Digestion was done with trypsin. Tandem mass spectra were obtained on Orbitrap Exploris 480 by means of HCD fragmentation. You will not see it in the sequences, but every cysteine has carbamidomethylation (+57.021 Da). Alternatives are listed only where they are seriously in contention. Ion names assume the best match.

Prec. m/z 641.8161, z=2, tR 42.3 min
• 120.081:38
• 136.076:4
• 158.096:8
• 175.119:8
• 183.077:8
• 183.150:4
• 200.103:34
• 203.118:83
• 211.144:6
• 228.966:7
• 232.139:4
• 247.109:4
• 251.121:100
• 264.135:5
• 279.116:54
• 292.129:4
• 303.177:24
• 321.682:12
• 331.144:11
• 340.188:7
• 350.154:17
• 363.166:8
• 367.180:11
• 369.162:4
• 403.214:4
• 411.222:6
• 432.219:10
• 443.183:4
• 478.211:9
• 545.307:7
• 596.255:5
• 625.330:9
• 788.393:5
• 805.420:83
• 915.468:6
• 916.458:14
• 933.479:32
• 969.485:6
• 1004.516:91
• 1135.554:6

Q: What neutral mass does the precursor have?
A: 1281.618 Da, from (m/z − 1.00728) × 2.

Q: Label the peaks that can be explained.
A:
  120.081 F immonium
  136.076 Y immonium
  175.119 y1
  183.150 PI-28 internal
  200.103 AQ internal
  211.144 PI internal
  232.139 y2
  251.121 a2
  264.135 QY-28 internal
  279.116 b2
  292.129 QY internal
  303.177 y3
  321.682 y6^2+
  331.144 MAQ internal
  340.188 PIE internal
  350.154 b3
  363.166 AQY internal
  403.214 y7^2+
  411.222 PIEA internal
  432.219 y4
  478.211 b4
  545.307 y5
  625.330 y6-17
  788.393 y7-17
  805.420 y7
  915.468 y8-18
  916.458 y8-17
  933.479 y8
  1004.516 y9
  1135.554 y10

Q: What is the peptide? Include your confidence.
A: FMAQYPIEAGR (0.99)